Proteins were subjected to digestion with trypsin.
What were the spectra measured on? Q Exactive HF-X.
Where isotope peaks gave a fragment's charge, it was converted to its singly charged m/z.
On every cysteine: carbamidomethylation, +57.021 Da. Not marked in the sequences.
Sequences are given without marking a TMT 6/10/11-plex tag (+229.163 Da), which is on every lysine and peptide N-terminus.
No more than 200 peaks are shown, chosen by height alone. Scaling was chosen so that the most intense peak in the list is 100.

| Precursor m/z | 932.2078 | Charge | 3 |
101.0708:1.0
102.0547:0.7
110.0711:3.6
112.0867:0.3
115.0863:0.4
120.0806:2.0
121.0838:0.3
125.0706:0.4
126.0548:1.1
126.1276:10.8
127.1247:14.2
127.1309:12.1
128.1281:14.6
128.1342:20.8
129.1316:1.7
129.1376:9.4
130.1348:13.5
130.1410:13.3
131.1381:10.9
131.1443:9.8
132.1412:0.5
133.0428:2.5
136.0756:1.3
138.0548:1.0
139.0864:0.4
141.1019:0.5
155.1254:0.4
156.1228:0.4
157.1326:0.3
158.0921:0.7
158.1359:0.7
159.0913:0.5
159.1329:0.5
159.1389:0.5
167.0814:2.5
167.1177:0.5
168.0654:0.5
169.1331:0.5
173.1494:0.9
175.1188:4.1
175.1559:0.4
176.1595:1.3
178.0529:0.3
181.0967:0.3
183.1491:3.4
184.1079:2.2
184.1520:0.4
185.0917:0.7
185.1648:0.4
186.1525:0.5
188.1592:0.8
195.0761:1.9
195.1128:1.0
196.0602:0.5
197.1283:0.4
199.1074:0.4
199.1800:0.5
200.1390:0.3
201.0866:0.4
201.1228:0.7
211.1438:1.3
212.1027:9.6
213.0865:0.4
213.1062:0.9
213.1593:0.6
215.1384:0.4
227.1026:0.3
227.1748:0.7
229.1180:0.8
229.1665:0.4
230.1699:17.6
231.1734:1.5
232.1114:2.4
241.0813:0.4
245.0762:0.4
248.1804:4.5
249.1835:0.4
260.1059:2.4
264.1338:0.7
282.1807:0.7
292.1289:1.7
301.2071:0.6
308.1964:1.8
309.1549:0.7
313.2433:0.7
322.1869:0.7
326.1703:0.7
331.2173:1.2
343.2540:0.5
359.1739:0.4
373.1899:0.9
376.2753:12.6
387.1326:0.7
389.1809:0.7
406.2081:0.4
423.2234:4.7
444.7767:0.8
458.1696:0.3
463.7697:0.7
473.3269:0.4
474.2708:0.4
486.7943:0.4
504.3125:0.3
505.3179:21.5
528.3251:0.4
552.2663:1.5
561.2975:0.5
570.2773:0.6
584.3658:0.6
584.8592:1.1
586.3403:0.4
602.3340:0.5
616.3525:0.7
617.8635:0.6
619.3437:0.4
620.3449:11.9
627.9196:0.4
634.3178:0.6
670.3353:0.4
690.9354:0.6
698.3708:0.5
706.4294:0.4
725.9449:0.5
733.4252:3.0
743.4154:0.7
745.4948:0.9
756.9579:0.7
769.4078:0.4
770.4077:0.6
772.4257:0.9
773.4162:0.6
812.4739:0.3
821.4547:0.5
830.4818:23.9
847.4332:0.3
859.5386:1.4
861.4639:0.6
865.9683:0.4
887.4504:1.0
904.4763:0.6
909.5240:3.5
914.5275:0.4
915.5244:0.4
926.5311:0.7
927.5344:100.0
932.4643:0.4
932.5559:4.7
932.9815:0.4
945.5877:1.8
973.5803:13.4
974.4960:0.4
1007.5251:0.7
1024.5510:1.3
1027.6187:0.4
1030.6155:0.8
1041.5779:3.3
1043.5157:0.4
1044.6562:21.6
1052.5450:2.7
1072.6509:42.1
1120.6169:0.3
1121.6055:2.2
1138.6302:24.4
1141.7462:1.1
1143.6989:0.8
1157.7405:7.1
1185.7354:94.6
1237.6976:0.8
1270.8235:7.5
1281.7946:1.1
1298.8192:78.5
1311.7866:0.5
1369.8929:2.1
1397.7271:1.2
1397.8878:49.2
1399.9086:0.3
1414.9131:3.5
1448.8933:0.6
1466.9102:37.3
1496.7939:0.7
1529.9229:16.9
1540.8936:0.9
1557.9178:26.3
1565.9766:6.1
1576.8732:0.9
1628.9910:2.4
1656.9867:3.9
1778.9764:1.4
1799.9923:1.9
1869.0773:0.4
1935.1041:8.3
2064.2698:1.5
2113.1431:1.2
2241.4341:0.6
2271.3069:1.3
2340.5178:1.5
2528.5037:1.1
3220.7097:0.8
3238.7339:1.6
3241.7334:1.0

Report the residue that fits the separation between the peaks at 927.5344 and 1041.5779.
A difference of 114.0435 is observed; it matches asparagine (N), residue mass 114.0429.

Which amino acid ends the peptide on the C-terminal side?
Lysine [K].

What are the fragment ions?
y1 376.2753; y2 505.3179; y3 620.3449; y4 733.4252; y5 830.4818; y6 927.5344; y7 1041.5779; y8 1138.6302; y9 1237.6976; y10 1397.7271; y11 1496.7939; b1 331.2173; b3 745.4948; b4 859.5386; b5 973.5803; b6 1072.6509; b7 1185.7354; b8 1298.8192; b9 1397.8878; b10 1557.9178; b11 1656.9867; y3-H2O 602.3340; y5-H2O 812.4739; y6-H2O 909.5240; y7-NH3 1024.5510; y8-H2O 1120.6169; y8-NH3 1121.6055; b7-H2O²⁺ 584.3658; b7-NH3²⁺ 584.8592; b8-NH3 1281.7946; b9-NH3²⁺ 690.9354; b10-NH3 1540.8936; a5 945.5877; a6 1044.6562; a7 1157.7405; a8 1270.8235; a9 1369.8929; a10 1529.9229; a11 1628.9910; precursor-NH3³⁺ 926.5311; int. PP-CO 167.1177; int. VP-CO 169.1331; int. PI-CO 183.1491; int. PN-CO 184.1079; int. VL-CO 185.1648; int. PP 195.1128; int. VP 197.1283; int. LI-CO 199.1800; int. ID-CO 201.1228; int. PI 211.1438; int. PN 212.1027; int. VL 213.1593; int. LI 227.1748; int. ID 229.1180; int. VC-CO 232.1114; int. DE 245.0762; int. VC 260.1059; int. PPI 308.1964; int. PNP 309.1549; int. PID 326.1703; int. VCV 359.1739; int. IVC 373.1899; int. PNPP 406.2081; int. PPID 423.2234; int. PPIDE 552.2663; int. PNPPID 634.3178; imm E 102.0547; imm C(cam) 133.0428; tag ion 230.1699; reporter ion 126.1276; reporter ion 127.1247; reporter ion 127.1309; reporter ion 128.1281; reporter ion 128.1342; reporter ion 129.1316; reporter ion 129.1376; reporter ion 130.1348; reporter ion 130.1410; reporter ion 131.1381; reporter ion 131.1443; reporter ion isotope 132.1412; int. PI-CO isotope 184.1520; int. PN isotope 213.1062; tag ion isotope 231.1734

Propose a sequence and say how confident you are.
#1 TGKNNVLIVCVPNPPIDEK - very high, 99%

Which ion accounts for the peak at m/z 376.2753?
At m/z 376.2753: y1, corresponding to the last residue (K), charge 1+.